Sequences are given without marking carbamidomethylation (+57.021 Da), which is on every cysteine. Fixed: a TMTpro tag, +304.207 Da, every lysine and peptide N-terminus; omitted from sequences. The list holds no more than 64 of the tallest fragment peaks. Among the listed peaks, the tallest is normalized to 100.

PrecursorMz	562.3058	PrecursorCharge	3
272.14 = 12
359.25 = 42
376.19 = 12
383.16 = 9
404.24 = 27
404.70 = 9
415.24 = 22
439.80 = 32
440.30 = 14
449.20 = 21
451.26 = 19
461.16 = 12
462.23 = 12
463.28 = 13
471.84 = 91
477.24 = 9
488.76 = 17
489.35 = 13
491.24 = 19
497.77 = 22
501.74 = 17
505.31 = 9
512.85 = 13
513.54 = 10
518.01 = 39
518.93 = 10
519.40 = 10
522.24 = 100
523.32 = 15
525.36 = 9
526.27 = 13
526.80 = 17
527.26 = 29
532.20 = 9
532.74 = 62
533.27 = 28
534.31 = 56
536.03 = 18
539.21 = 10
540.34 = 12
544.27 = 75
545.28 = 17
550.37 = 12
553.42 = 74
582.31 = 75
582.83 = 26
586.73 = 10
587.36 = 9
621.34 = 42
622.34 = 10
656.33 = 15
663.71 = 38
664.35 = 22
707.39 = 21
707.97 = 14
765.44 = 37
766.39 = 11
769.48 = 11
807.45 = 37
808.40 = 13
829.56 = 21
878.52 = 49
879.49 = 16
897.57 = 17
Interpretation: PAYEIWVYSPR (prob. 0.99)
Formula: C75[13C]7H118N16[15N]2O20
Precursor mass error: +0.6 ppm
Explained intensity: 41%
Bonds covered: 7 of 10
Neutral mass: 1683.896 Da
Residues the ladder does not order: P1-Y3, P10-R11
Fragment annotation: y4+ = 522.24, b7++ = 582.31, b6++ = 532.74, b5+ = 878.52, y5+ = 621.34, y3+ = 359.25, b8++ = 663.71, b4+ = 765.44, y6+ = 807.45, b5++ = 439.80, y6++ = 404.24, b9++ = 707.39, b5+ 13C = 879.49, y4+ 13C = 523.32, y6+ 13C = 808.40, y2+ = 272.14, b4+ 13C = 766.39, y5+ 13C = 622.34, y8++ = 525.36, y4-NH3+ = 505.31

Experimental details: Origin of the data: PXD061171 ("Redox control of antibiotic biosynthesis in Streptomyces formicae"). The analysed material came from Streptomyces formicae. Recorded for this sample: material: whole-cell biomass; medium: SFM agar; time: 5 days growth. Enzyme: trypsin. The peptide ions were fragmented by CID; the mass spectrometer was Orbitrap Eclipse. Fragment m/z values are accurate only to about 0.5.